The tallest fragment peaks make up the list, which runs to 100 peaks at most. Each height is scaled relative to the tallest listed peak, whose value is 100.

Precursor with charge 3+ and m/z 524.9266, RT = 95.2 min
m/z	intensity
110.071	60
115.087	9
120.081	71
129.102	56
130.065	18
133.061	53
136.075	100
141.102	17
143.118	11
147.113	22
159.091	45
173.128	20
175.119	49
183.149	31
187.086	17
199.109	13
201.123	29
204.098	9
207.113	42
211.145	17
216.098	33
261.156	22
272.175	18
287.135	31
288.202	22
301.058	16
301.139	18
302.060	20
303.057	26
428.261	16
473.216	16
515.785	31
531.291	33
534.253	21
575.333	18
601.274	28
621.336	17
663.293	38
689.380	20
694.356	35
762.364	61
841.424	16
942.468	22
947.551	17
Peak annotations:
762.364: y7
129.102: y1-H2O
159.091: imm W
663.293: y6
216.098: b2
287.135: b3
601.274: b5
261.156: y2
147.113: y1
534.253: y5
473.216: b4
Match: SQAWQPLVEGSENK
Confidence: very strong
Modified residues: none | Chemical formula: C68H105N19O24 | Calculated mass: 1571.7580 Da | Cleavages seen: 9 of 13 | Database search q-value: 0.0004 | Organism: Homo sapiens | Residues the ladder does not order: S1-Q2, P6-L7, G10-E12

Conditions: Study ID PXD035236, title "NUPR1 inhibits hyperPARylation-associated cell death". organism=Homo sapiens. The sample: strain: MiaPaCa-2; material: cell lysate immunoprecipitate; genotype: Flag-NUPR1 overexpression; treatment: glucose starvation; time: 24 h; extract: anti-Flag immunoprecipitation. The enzyme used for digestion was trypsin. The instrument was Q Exactive Plus, and the fragmentation method was HCD.